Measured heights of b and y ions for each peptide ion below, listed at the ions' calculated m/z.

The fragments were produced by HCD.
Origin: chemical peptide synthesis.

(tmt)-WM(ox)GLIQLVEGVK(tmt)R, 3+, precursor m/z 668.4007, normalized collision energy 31
175.119 <25> "y1",
344.737 <100> "y4++",
416.250 <25> "b1",
720.959 <25> "y11++"

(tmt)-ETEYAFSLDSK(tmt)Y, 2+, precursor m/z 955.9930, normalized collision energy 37
359.213 <51> "b1",
460.260 <27> "b2",
539.339 <20> "y2",
589.303 <91> "b3",
626.371 <100> "y3",
741.398 <26> "y4",
752.366 <69> "b4",
823.404 <73> "b5",
854.482 <15> "y5",
865.456 <8> "b11++",
941.514 <29> "y6",
970.472 <35> "b6",
1057.504 <22> "b7",
1088.583 <24> "y7",
1159.620 <20> "y8",
1170.588 <6> "b8",
1285.615 <34> "b9",
1322.683 <12> "y9",
1372.647 <5> "b10",
1451.726 <4> "y10",
1552.773 <8> "y11"

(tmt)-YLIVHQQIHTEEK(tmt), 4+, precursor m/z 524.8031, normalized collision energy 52
376.276 <29> "y1",
393.234 <100> "b1",
428.268 <10> "b5++",
492.297 <11> "b6++",
505.318 <23> "y2",
506.318 <85> "b2",
556.327 <3> "b7++",
619.402 <42> "b3",
634.361 <9> "y3",
718.470 <27> "b4",
735.409 <10> "y4",
855.529 <3> "b5",
872.468 <3> "y5"

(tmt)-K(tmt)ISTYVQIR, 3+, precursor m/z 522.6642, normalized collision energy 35
175.119 <59> "y1",
288.203 <4> "y2",
294.218 <30> "b1++",
350.760 <16> "b2++",
394.276 <17> "b3++",
416.262 <5> "y3",
444.800 <31> "b4++",
515.330 <8> "y4",
526.331 <100> "b5++",
575.865 <63> "b6++",
587.428 <4> "b1",
639.895 <66> "b7++",
678.393 <10> "y5",
696.437 <11> "b8++",
779.441 <9> "y6",
866.473 <17> "y7",
979.557 <11> "y8",
1051.655 <2> "b5",
1150.724 <3> "b6"

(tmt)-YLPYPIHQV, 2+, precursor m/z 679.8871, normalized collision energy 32
246.145 <19> "y2",
383.204 <87> "y3",
393.234 <25> "b1",
496.288 <2> "y4",
506.318 <79> "b2",
557.318 <56> "b7++",
593.341 <20> "y5",
603.370 <6> "b3",
621.348 <51> "b8++",
756.404 <1> "y6",
766.434 <97> "b4",
853.457 <6> "y7",
863.486 <9> "b5",
966.541 <2> "y8",
976.570 <100> "b6",
1113.629 <10> "b7"

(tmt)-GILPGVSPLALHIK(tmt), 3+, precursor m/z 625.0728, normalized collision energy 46
287.192 <20> "b1",
313.713 <17> "y3++",
370.255 <2> "y4++",
376.276 <79> "y1",
400.276 <65> "b2",
405.774 <1> "y5++",
489.360 <65> "y2",
513.360 <100> "b3",
610.413 <3> "b4",
626.419 <26> "y3",
667.434 <47> "b5",
739.503 <10> "y4",
766.502 <15> "b6",
810.540 <4> "y5",
853.534 <17> "b7",
923.624 <1> "y6",
1020.677 <1> "y7",
1063.671 <2> "b9",
1134.708 <2> "b10"

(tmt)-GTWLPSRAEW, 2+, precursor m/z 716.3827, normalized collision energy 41
205.097 <10> "y1",
287.192 <17> "b1",
334.140 <1> "y2",
388.239 <40> "b2",
514.298 <18> "b7++",
549.817 <3> "b8++",
561.278 <4> "y4",
574.319 <100> "b3",
614.338 <10> "b9++",
648.310 <3> "y5",
687.403 <90> "b4",
745.363 <32> "y6",
784.456 <2> "b5",
858.447 <16> "y7",
871.488 <6> "b6",
1044.526 <13> "y8",
1145.574 <5> "y9"

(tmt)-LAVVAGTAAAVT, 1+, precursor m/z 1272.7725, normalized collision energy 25
343.254 <6> "b1",
414.291 <10> "b2",
513.360 <26> "b3",
612.428 <43> "b4",
661.352 <1> "y8",
683.465 <44> "b5",
740.487 <16> "b6",
760.420 <1> "y9",
841.534 <31> "b7",
912.572 <39> "b8",
983.609 <61> "b9",
1054.646 <82> "b10",
1153.714 <100> "b11"

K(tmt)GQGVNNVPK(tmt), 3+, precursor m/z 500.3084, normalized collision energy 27
237.168 <10> "y2++",
376.276 <4> "y1",
407.243 <3> "b6++",
415.287 <3> "b2",
464.264 <14> "b7++",
473.328 <100> "y2",
513.798 <30> "b8++",
543.345 <4> "b3",
572.397 <2> "y3",
600.367 <3> "b4",
686.440 <2> "y4",
699.435 <8> "b5",
800.483 <4> "y5",
813.478 <2> "b6",
1026.589 <3> "b8"